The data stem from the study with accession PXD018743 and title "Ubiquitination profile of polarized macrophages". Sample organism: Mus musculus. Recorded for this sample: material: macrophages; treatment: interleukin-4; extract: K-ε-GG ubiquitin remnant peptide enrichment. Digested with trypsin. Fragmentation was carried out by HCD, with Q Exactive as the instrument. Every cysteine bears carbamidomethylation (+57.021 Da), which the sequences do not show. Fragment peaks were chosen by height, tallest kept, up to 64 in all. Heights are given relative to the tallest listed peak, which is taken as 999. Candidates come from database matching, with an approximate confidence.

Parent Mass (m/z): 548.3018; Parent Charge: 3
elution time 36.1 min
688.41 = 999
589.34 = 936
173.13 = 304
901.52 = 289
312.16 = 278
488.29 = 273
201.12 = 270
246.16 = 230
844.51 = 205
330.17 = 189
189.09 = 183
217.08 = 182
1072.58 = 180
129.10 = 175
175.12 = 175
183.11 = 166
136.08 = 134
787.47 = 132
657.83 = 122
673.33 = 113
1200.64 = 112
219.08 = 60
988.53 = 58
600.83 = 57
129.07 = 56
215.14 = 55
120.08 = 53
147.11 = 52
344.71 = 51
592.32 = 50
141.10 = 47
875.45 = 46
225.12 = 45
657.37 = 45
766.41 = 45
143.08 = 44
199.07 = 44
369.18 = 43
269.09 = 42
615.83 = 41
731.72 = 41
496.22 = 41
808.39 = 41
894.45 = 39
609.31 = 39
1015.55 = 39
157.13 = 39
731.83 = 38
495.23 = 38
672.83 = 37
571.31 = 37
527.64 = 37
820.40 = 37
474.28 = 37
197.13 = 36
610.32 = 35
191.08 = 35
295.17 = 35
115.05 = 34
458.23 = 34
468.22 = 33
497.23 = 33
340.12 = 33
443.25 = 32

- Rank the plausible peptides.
  ISELGAGNGGVVTK(gg)AR [high]

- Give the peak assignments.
    115.05 GG internal
  129.07 GA internal
  173.13 a2
  175.12 y1
  183.11 b2-H2O
  189.09 SE-CO internal
  199.07 SE-H2O internal
  201.12 b2
  217.08 SE internal
  246.16 y2
  295.17 y4 2+
  312.16 b3-H2O
  330.17 b3
  344.71 y5 2+
  443.25 b4
  488.29 y3
  571.31 b6
  589.34 y4
  592.32 y12-NH3 2+
  600.83 y12 2+
  610.32 b7-H2O
  657.37 y13 2+
  688.41 y5
  787.47 y6
  844.51 y7
  901.52 y8
  1015.55 y9
  1072.58 y10
  1200.64 y12

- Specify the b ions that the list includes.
  b2, b3, b4 and b6.